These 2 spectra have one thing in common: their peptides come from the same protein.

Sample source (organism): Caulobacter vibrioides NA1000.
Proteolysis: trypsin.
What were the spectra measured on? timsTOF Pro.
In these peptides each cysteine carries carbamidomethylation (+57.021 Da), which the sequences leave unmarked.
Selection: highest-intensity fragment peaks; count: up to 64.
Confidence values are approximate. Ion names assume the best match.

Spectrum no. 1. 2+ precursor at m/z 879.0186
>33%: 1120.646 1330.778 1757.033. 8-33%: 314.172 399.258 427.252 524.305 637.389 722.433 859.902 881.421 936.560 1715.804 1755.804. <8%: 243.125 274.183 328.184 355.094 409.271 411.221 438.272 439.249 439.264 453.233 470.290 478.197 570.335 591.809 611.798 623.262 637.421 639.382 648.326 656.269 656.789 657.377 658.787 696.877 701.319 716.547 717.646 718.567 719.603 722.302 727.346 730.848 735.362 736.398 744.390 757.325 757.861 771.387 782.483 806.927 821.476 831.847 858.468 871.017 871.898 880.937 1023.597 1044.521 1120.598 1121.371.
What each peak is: 274.183 (y2) | 782.483 (y7) | 936.560 (y9) | 1023.597 (y10) | 1120.646 (y11) | 1330.778 (y13) | 722.433 (y14++) | 314.172 (b3) | 427.252 (b4) | 524.305 (b5) | 637.389 (b6) | 821.476 (b8) | 657.377 (y13-NH3++) | 399.258 (a4) | 1757.033 (precursor) | 328.184 (int. VDL)
Likeliest peptide: VVDLPLPSPGPGQILVR
Match confidence: confident

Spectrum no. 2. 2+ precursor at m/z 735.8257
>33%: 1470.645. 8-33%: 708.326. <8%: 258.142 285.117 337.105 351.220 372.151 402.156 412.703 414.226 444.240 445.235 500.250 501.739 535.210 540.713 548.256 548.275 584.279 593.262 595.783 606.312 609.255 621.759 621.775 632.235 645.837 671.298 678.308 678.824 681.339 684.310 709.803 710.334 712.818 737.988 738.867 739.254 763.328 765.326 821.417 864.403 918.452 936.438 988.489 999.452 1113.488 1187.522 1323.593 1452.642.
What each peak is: 285.117 (y2) | 372.151 (y3) | 535.210 (y4) | 763.328 (y6) | 999.452 (y8) | 593.262 (y10++) | 621.775 (y11++) | 678.308 (y12++) | 609.255 (b6) | 708.326 (b7) | 821.417 (b8) | 936.438 (b9) | 1323.593 (b12) | 632.235 (y5-H2O) | 258.142 (a3) | 1470.645 (precursor)
Likeliest peptide: DLGADHVIDYSHE
Match confidence: confident

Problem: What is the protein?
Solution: Quinone oxidoreductase (qor, A0A0H3CEK4).

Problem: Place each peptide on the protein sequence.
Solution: VVDLPLPSPGPGQILVR (17-33), DLGADHVIDYSHE (180-192).

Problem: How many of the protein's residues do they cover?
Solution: 30 of 321 residues (9%).